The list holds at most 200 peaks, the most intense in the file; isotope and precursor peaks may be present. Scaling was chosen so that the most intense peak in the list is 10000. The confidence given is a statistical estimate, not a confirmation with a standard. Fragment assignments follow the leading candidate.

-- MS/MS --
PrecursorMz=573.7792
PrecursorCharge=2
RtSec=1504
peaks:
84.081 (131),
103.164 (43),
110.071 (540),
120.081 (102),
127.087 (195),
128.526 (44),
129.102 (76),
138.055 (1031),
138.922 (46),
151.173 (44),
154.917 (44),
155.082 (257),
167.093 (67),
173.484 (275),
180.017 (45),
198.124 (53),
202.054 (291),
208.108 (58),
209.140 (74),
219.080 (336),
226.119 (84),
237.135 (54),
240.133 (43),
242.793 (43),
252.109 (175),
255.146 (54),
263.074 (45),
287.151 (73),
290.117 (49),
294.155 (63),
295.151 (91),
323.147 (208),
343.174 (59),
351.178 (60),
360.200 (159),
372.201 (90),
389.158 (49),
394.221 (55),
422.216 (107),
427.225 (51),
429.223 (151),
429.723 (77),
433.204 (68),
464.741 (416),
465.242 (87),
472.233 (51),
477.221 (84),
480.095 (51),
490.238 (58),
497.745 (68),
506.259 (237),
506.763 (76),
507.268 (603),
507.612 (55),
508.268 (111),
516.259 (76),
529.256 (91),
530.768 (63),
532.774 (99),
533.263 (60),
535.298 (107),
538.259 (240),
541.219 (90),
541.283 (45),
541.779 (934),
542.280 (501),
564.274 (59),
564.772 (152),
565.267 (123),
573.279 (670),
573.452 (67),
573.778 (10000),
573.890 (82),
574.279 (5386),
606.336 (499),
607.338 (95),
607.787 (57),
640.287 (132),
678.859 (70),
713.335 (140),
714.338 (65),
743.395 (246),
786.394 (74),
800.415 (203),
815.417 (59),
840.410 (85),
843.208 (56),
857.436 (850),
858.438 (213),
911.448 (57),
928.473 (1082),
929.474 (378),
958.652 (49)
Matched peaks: 360.20 = y3, 507.27 = y4, 606.34 = y5, 743.40 = y6, 372.20 = y6++, 800.42 = y7, 857.44 = y8, 429.22 = y8++, 928.47 = y9, 464.74 = y9++, 538.26 = y10++, 219.08 = b2, 290.12 = b3, 541.22 = b6, 640.29 = b7, 472.23 = b9++, 529.26 = b10++, 343.17 = y3-NH3, 490.24 = y4-NH3, 840.41 = y8-NH3, 911.45 = y9-NH3, 506.26 = y10-CH4SO++, 155.08 = b2-CH4SO, 226.12 = b3-CH4SO, 477.22 = b6-CH4SO, 541.78 = precursor-CH4SO++, 564.77 = precursor-H2O++, 565.27 = precursor-NH3++, 573.78 = precursor++, 209.14 = HV-CO internal, 237.14 = HV internal, 252.11 = GGH internal, 294.16 = GHV internal, 323.15 = AGGH internal, 351.18 = GGHV internal, 110.07 = H immonium, 120.08 = F immonium, 429.72 = y8++ iso1, 465.24 = y9++ iso1, 506.76 = y10-CH4SO++ iso1, 508.27 = y4 iso1, 542.28 = precursor-CH4SO++ iso1, 574.28 = precursor++ iso1, 607.34 = y5 iso1, 858.44 = y8 iso1, 929.47 = y9 iso1
Suggested sequence: AM[Oxidation]AGGHVFRNA
Match confidence: high
Other possibilities: -
Theoretical neutral mass: 1145.5400 Da
Mass error: +3.3 ppm
Share of listed intensity explained: 83%
Cleavages seen: 10 of 10
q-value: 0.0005
From protein: Headcase protein homolog (HECA, Q9UBI9)
Location: 310-320
Precursor neutral mass: 1145.544 Da

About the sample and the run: The sample analysed here came from Homo sapiens. Undigested sample; no protease applied. Tandem mass spectra were obtained on Orbitrap Fusion by means of HCD fragmentation.